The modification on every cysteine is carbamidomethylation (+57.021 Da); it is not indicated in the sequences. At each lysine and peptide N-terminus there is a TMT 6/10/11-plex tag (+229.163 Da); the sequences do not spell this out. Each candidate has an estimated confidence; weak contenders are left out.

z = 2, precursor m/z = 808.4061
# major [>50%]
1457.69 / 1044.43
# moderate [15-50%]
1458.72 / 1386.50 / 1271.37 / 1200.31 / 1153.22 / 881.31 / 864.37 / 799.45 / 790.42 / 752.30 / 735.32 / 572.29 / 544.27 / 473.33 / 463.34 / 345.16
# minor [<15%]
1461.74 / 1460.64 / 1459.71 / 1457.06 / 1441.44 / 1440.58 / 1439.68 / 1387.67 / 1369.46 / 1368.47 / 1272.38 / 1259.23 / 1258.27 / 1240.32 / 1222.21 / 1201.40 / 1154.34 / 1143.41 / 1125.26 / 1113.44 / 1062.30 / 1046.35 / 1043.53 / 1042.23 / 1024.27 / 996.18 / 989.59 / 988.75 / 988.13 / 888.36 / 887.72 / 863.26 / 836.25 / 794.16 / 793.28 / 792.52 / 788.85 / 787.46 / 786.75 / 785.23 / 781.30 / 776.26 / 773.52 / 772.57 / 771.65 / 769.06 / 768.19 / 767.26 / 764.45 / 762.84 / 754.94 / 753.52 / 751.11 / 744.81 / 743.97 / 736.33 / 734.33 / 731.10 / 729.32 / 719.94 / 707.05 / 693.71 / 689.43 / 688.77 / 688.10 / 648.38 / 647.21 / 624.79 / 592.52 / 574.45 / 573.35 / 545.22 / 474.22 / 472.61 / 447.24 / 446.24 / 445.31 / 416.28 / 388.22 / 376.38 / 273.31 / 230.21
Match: DAGVYECESK - firm, 99%
Chemical formula: C63[13C]8H112N14[15N]2O24S
Precursor error: +0.7 ppm
Backbone bonds with an ion: 9 of 9
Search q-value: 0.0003
Protein match: Vascular cell adhesion protein 1 (VCAM1, P19320)
Position in protein: 662-671
Observed mass: 1614.798 Da
Residues whose order the peaks leave open: none
Annotation:
m/z 345.16: b(1)
m/z 376.38: y(1)
m/z 388.22: a(2)
m/z 416.28: b(2)
m/z 463.34: y(2)
m/z 473.33: b(3)
m/z 474.22: b(3) M+1
m/z 544.27: a(4)
m/z 572.29: b(4)
m/z 573.35: b(4) M+1
m/z 592.52: y(3)
m/z 734.33: y(4)-H2O
m/z 735.32: b(5)
m/z 736.33: b(5) M+1
m/z 752.30: y(4)
m/z 799.45: precursor-H2O^2
m/z 863.26: y(5)-H2O
m/z 864.37: b(6)
m/z 881.31: y(5)
m/z 1024.27: b(7)
m/z 1044.43: y(6)
m/z 1143.41: y(7)
m/z 1153.22: b(8)
m/z 1154.34: b(8) M+1
m/z 1200.31: y(8)
m/z 1201.40: y(8) M+1
m/z 1240.32: b(9)
m/z 1271.37: y(9)
m/z 1272.38: y(9) M+1

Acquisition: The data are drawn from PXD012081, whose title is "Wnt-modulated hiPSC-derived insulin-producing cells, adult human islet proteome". Sample from Homo sapiens. Sample details: run type: fraction series; material: hiPSC-derived pancreatic endocrine cells and adult pancreatic islets (mixed in TMT pool); extract: basic pH reversed-phase peptide fraction. Proteolysis: trypsin. Instrument: Orbitrap Fusion (fragmentation by CID). MS2 resolution: low (0.5 m/z tolerance).